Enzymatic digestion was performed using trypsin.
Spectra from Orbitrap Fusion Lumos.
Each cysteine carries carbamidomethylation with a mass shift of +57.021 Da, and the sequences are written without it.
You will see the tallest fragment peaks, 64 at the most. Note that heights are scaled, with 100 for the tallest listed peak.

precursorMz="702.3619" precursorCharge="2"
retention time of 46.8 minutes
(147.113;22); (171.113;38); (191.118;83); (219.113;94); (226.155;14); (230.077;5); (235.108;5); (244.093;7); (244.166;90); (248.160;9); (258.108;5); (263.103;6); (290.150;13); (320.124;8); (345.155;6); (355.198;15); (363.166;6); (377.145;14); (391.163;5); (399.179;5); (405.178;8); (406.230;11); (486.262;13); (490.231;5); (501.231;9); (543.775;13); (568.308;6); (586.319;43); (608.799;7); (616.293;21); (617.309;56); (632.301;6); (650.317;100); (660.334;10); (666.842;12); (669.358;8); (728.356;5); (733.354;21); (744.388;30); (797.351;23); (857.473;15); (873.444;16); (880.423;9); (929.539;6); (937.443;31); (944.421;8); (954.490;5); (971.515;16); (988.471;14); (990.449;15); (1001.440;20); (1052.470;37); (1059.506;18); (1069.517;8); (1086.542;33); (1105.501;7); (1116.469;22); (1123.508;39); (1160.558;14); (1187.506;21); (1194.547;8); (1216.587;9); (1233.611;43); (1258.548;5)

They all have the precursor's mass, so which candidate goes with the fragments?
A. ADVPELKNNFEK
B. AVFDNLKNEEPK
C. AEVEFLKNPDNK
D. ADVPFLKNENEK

B, namely AVFDNLKNEEPK. A count of matched b and y ions gives 2 for A, 15 for B, 2 for C and 2 for D.

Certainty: 99%
Ions assigned: 147.113 -> y1 | 171.113 -> b2 | 226.155 -> y2-H2O | 244.166 -> y2 | 355.198 -> y3-H2O | 377.145 -> int(FDN) | 486.262 -> y8²⁺ | 490.231 -> int(FDNL) | 501.231 -> int(KNEE) | 543.775 -> y9²⁺ | 608.799 -> y10-NH3²⁺ | 616.293 -> y5 | 617.309 -> y10²⁺ | 660.334 -> b6 | 666.842 -> y11²⁺ | 744.388 -> y6 | 857.473 -> y7 | 954.490 -> y8-NH3 | 971.515 -> y8 | 1069.517 -> y9-NH3 | 1086.542 -> y9 | 1160.558 -> b10 | 1216.587 -> y10-NH3 | 1233.611 -> y10
Probable second peptide in the scan: FAADGFM[Oxidation]PM[Oxidation]GTTK, charge 2, m/z 703.31; its peaks: 219.113 -> b2 | 248.160 -> y2 | 290.150 -> b3 | 405.178 -> b4 | 406.230 -> y4 | 650.317 -> y6 | 797.351 -> y7 | 944.421 -> y8 | 1001.440 -> y9 | 1116.469 -> y10 | 1187.506 -> y11 | 1258.548 -> y12